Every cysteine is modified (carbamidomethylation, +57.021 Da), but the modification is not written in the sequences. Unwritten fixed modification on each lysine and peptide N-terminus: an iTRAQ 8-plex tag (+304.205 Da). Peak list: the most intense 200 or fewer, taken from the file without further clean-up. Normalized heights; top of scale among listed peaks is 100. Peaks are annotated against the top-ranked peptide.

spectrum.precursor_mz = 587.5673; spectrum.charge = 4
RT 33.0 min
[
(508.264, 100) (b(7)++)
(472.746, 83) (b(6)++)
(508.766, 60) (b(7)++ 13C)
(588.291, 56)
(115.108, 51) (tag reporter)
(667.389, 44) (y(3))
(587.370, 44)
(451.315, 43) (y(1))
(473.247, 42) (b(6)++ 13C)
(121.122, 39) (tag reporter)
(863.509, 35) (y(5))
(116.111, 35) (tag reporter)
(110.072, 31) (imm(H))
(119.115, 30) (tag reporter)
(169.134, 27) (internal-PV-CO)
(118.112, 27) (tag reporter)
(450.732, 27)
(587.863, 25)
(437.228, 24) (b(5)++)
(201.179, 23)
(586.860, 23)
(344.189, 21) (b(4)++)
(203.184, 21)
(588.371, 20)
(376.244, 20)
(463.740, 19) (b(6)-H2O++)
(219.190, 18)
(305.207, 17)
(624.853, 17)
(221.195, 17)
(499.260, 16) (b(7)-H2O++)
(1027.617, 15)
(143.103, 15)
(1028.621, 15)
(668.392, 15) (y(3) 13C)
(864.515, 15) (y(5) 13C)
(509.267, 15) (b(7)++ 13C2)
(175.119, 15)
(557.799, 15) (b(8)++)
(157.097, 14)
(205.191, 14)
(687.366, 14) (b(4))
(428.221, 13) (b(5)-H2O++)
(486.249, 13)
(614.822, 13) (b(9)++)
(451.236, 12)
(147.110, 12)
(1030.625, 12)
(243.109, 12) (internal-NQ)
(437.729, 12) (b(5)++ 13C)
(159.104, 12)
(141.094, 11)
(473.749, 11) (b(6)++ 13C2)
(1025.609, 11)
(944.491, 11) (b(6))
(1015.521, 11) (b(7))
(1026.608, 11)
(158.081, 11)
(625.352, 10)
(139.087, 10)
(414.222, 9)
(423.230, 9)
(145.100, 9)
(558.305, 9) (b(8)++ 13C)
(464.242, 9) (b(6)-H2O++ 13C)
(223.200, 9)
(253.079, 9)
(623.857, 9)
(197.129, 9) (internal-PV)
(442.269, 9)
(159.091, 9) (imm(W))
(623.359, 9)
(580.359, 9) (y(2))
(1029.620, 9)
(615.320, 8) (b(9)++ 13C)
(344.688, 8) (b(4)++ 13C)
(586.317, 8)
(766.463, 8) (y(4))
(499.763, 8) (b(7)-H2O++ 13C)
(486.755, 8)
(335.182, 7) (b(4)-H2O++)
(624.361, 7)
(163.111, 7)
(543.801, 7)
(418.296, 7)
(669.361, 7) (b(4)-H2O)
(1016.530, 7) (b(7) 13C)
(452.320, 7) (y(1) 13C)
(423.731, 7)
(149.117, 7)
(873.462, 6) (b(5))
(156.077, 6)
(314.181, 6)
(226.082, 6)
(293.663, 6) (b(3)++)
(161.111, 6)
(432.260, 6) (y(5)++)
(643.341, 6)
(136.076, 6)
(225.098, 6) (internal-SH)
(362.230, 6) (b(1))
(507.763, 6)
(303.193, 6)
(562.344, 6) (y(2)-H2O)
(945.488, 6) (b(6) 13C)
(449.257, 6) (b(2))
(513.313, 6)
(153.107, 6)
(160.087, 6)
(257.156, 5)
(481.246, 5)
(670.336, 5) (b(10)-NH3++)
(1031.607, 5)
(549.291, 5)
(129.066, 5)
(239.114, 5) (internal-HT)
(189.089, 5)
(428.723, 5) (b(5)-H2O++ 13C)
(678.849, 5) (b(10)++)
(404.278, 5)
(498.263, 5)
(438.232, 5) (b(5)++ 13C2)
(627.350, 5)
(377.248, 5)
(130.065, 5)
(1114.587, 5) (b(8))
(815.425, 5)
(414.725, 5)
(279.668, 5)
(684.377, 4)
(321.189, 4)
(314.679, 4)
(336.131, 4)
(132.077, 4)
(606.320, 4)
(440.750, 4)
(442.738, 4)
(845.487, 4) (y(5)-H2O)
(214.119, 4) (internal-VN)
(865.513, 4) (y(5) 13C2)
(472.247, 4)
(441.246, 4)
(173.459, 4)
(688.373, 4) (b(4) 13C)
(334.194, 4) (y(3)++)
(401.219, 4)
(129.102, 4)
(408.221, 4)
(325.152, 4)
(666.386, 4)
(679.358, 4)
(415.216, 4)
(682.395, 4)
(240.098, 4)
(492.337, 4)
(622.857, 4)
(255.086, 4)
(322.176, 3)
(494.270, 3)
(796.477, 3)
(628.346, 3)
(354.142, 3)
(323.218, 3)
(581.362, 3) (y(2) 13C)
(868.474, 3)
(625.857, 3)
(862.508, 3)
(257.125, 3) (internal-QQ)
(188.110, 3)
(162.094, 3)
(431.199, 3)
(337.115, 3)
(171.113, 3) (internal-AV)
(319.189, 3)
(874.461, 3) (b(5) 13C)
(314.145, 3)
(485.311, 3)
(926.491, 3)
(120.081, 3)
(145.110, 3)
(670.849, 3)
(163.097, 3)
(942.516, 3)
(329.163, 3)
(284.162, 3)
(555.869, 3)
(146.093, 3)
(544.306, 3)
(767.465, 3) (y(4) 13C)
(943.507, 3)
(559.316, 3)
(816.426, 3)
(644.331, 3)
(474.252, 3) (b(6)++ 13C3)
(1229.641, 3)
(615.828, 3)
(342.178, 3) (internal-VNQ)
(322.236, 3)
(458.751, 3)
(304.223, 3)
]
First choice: GSHTWAAVNQQPVSEK
Match probability: 99%
Theoretical neutral mass: 2346.2542 Da
Mass error: -6.0 ppm
Explained intensity: 52%
Cleavages seen: 15 of 15
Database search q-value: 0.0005
Observed mass: 2346.240 Da
Stretches of unproven order: none

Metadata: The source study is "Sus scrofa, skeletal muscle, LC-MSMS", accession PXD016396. Sample: Sus scrofa domesticus. Sample details: run type: fraction series; strain: Duroc x Landrace x Large White crossbred; material: longissimus dorsi skeletal muscle; multiplexed diets: control (1.31% lysine), lysine deficiency (0.83% lysine), lysine rescue, pooled reference; fraction: 14. Proteins were digested with trypsin. Note that the data were acquired on Orbitrap Fusion with HCD fragmentation.